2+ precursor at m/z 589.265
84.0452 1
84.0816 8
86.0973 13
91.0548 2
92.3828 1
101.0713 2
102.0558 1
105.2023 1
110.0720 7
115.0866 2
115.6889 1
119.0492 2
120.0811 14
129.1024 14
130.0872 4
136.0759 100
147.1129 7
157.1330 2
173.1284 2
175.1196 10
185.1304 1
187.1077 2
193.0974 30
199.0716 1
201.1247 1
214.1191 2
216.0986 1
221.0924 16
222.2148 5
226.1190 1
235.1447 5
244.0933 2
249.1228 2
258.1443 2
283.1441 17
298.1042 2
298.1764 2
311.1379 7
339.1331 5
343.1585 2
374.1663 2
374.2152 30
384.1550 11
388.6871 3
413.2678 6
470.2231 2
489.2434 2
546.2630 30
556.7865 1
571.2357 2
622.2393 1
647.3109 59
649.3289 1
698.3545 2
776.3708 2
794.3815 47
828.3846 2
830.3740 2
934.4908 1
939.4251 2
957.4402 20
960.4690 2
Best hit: GYYFTGDGAAR
Assignment confidence: 99%
Modifications: none; Formula: C53H72N14O17; Monoisotopic mass: 1176.5200 Da; Share of listed intensity explained: 76%; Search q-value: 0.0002; From protein: Acetyl-coenzyme A synthetase (SMACR_04207, A0A8S8ZCQ0); Location: 511-521; Precursor neutral mass: 1176.515 Da
Assigned peaks:
120.08  imm. F
136.08  imm. Y
175.12  y1
193.10  a2
221.09  b2
244.09  internal-DGA
249.12  internal-FT
283.14  internal-YF-28
311.14  internal-YF
374.22  y4
384.16  b3
388.69  y8-18^2+
470.22  y9-18^2+
489.24  y5
546.26  y6
647.31  y7
776.37  y8-18
794.38  y8
939.43  y9-18
957.44  y9

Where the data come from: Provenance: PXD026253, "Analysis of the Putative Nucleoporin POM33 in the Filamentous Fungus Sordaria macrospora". The analysed material came from Sordaria macrospora. Sample conditions: material: mycelium; medium: biomalt maize medium (BMM), liquid; time: 3 days growth; extract: anti-TagRFP-T pulldown, in-gel tryptic digest. Digest: trypsin. Acquisition instrument: Q Exactive HF. Fragment peaks have been charge-reduced to 1+ wherever their charge could be determined.